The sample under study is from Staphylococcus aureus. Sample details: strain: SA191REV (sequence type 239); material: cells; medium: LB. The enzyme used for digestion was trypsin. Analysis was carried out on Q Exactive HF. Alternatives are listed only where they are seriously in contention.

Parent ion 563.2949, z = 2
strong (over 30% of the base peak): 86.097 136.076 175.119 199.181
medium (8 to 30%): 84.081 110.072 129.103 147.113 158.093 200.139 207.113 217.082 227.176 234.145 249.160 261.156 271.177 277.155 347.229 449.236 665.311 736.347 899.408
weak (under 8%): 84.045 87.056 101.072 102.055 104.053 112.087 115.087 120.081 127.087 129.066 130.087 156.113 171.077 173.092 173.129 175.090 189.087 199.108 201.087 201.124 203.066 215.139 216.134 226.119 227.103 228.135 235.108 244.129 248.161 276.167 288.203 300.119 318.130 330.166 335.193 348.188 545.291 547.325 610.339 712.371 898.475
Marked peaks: Imm-L/I = 86.097, a2 = 199.181, Imm-Y = 136.076, y1-H2O = 129.103, internal IY-CO = 249.160, internal IY = 277.155, y1 = 147.113, Imm-K-NH3 = 84.081, b2 = 227.176, internal SE = 217.082, y8 = 899.408, y6 = 665.311, y4 = 449.236, y7 = 736.347, internal YA-CO = 207.113, y2 = 261.156, y3 = 348.188, y1-NH3 = 130.087, Imm-E-H2O = 84.045, internal TS = 189.087, Imm-E = 102.055, internal YA = 235.108, y2-NH3 = 244.129, internal TS-H2O = 171.077, internal SET = 318.130, internal SET-H2O = 300.119, Imm-N = 87.056
First choice: LIYASETSNK [0.99]
Bonds covered: 7 of 9 | Precursor neutral mass: 1124.575 Da